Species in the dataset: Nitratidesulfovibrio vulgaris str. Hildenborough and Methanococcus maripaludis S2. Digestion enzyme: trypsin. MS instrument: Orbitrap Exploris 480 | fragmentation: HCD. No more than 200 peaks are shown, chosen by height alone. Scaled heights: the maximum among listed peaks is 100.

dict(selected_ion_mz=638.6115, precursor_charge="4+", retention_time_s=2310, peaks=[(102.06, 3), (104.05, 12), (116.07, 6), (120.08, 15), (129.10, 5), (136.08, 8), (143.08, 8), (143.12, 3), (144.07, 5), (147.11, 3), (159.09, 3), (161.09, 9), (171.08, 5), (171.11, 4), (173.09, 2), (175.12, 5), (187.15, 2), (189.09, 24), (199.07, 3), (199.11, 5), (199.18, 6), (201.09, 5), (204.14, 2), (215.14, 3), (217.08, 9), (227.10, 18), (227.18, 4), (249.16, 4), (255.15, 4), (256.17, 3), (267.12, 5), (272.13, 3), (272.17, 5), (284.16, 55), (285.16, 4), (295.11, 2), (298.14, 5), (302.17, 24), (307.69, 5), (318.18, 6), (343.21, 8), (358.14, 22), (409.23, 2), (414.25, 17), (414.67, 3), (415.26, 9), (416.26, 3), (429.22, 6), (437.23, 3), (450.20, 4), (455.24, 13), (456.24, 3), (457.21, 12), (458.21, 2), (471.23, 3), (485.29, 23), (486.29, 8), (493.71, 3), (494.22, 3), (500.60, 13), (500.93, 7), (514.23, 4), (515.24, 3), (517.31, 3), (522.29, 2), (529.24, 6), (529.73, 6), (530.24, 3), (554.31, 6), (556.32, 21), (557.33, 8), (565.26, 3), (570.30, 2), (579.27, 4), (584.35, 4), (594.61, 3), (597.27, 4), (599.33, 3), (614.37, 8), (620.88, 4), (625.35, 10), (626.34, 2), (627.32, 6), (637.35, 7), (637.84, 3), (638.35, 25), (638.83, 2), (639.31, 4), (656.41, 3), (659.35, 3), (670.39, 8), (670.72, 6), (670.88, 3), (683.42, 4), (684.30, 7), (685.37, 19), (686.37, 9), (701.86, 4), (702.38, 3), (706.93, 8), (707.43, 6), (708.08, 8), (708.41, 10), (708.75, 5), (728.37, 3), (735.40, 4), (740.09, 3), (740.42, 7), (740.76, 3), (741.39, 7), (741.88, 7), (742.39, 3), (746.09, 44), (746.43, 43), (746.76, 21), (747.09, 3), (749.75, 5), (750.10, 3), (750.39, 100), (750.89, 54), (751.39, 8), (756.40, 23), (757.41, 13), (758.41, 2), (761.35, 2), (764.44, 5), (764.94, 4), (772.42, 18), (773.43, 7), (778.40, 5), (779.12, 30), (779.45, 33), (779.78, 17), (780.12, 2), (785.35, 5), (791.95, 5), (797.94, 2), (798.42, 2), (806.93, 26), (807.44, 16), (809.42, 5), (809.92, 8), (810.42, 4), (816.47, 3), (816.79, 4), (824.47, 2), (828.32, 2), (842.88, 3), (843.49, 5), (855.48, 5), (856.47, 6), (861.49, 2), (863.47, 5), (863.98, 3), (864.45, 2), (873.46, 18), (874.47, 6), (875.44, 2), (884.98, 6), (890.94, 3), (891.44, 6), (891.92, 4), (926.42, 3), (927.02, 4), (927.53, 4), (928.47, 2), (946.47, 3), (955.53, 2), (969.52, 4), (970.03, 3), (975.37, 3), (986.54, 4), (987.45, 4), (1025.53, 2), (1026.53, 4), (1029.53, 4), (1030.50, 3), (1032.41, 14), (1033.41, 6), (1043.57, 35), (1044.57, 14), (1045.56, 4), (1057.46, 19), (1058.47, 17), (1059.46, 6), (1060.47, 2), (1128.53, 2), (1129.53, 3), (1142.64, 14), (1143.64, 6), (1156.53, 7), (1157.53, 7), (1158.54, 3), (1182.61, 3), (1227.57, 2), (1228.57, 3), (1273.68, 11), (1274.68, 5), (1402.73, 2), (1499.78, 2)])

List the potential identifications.
DTVNIRPLDDTAFRLPLPTGLAR [firm]

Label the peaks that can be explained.
120.08 = immonium F, 175.12 = y1, 189.09 = a2, 199.07 = b2-H2O, 217.08 = b2, 298.14 = b3-H2O, 307.69 = y6++, 517.31 = y5, 570.30 = b10++, 614.37 = y6, 620.88 = y11++, 656.41 = y12++, 670.39 = y18+++, 670.72 = y18+++ 13C, 706.93 = y13++, 707.43 = y13++ 13C, 708.08 = y19+++, 708.41 = y19+++ 13C, 708.75 = y19+++ 13C2, 746.09 = y20+++, 746.43 = y20+++ 13C, 746.76 = y20+++ 13C2, 764.44 = y14++, 764.94 = y14++ 13C, 779.12 = y21+++, 779.45 = y21+++ 13C, 779.78 = y21+++ 13C2, 780.12 = y21+++ 13C3, 927.02 = y17++
Another precursor seems to contribute: STILPEMVGLTFAVHNGK (3+), giving 147.11 = y1, 204.14 = y2, 302.17 = b3, 318.18 = y3, 415.26 = b4, 455.24 = y4, 554.31 = y5, 625.35 = y6, 772.42 = y7, 873.46 = y8, 1043.57 = y10, 1142.64 = y11, 1273.68 = y12, 1402.73 = y13, 1499.78 = y14